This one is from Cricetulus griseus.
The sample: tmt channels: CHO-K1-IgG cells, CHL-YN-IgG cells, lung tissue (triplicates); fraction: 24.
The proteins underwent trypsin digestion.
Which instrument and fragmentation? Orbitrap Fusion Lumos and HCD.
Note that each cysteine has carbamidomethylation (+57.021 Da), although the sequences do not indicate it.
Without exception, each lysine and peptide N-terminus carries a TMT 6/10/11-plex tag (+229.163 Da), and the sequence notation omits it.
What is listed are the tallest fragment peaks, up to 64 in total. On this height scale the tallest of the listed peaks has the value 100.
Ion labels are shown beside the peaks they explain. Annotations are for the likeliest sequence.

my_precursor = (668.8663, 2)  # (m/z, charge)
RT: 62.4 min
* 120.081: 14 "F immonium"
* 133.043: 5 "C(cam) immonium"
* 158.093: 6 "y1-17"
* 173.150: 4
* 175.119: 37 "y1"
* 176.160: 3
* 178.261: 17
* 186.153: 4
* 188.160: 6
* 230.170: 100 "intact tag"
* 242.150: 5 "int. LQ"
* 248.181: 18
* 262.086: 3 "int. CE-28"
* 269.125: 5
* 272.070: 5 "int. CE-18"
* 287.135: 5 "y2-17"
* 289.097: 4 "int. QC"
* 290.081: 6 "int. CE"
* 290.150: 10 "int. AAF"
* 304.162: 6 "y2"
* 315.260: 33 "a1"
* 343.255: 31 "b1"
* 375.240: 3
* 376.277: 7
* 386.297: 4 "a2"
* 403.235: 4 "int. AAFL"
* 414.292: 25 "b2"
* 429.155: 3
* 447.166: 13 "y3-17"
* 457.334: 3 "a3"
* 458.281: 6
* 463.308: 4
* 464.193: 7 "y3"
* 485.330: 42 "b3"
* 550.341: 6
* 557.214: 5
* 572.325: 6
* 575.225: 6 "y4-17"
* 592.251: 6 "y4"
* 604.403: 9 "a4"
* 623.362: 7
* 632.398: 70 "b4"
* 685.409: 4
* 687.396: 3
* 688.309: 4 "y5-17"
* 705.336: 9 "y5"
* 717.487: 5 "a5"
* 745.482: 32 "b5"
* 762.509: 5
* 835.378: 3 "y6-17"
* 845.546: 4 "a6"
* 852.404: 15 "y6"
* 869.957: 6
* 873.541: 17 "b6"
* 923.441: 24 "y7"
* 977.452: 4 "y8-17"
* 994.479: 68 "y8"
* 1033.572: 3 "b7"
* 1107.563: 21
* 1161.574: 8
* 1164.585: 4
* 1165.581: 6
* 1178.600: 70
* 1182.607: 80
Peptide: IAAFLQCER - 0.99
PTMs: only the fixed ones; Elemental formula: C56[13C]4H98N15[15N]O16S; Calculated mass: 1335.7172 Da; Precursor mass error: +0.6 ppm; Backbone bonds with an ion: 8 of 8; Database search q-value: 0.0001; Protein's organism: Cricetulus griseus; Neutral mass: 1335.718 Da; Residues the ladder does not order: none